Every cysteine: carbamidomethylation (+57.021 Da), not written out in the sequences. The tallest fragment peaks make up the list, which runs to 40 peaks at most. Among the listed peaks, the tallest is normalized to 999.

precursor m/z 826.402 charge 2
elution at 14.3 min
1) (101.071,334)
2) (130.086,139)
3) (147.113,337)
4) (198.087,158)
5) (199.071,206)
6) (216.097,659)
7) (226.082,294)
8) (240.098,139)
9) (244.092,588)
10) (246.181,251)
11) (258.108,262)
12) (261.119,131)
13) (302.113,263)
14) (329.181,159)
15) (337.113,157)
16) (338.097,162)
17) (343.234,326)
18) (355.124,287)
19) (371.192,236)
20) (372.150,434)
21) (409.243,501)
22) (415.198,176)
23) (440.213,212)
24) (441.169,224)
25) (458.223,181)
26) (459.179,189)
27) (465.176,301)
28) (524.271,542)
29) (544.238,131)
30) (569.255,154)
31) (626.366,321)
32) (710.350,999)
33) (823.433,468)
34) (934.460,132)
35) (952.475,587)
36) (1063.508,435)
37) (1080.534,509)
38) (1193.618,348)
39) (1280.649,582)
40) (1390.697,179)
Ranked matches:
1. NEQSLQEIWDYVK, probability 99%
Chemical formula: C74H110N18O25 | Monoisotopic mass: 1650.7890 Da | Share of listed intensity explained: 86% | Cleavages seen: 11 of 12 | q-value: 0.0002 | Observed mass: 1650.789 Da | Order taken from the database: N1-E2
Assignments: 101.071 Q immonium | 130.086 y1-NH3 | 147.113 y1 | 216.097 a2 | 226.082 b2-H2O | 240.098 EQ-H2O internal | 244.092 b2 | 246.181 y2 | 258.108 EQ internal | 302.113 WD internal | 329.181 QSL internal | 355.124 b3-NH3 | 371.192 LQE internal | 372.150 b3 | 409.243 y3 | 415.198 IWD internal | 441.169 b4-H2O | 458.223 EQSL internal | 459.179 b4 | 465.176 WDY internal | 524.271 y4 | 544.238 EIWD internal | 710.350 y5 | 823.433 y6 | 934.460 y7-H2O | 952.475 y7 | 1063.508 y8-NH3 | 1080.534 y8 | 1193.618 y9 | 1280.649 y10 | 1390.697 y11-H2O

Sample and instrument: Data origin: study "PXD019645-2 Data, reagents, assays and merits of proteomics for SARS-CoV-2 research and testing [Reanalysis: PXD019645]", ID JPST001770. The sample was digested using trypsin. Data acquired on Orbitrap Fusion Lumos.